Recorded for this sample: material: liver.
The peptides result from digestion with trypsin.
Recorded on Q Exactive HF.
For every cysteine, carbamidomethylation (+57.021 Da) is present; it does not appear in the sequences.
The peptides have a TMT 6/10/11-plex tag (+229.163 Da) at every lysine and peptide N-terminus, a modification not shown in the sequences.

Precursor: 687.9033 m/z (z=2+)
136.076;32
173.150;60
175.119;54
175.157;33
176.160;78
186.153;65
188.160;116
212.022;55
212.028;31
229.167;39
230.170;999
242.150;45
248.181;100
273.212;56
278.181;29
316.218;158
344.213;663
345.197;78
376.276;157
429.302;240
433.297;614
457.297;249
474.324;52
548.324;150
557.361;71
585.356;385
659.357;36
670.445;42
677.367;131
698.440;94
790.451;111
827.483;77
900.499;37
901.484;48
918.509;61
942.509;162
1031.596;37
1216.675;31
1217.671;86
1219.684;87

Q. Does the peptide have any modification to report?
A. Nope.

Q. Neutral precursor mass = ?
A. Mass (neutral) 1373.792 Da, computed as (m/z − 1.00728) × 2.

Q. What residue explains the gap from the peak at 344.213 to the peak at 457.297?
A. That is a gap of 113.084, so it matches leucine or isoleucine (L/I) (residue mass 113.084).

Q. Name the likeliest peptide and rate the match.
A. NIQLEDGK (prob. 99%)

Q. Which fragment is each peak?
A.
230.170  intact tag
344.213  b1
433.297  y2
585.356  b3
457.297  b2
429.302  a2
942.509  b6
316.218  a1
376.276  y1
548.324  y3
677.367  y4
790.451  y5
698.440  b4
827.483  b5
557.361  a3
918.509  y6
901.484  y6-NH3
242.150  int. IQ
670.445  a4
900.499  y6-H2O
1031.596  y7
659.357  y4-H2O

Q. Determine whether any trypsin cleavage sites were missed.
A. No missed cleavages.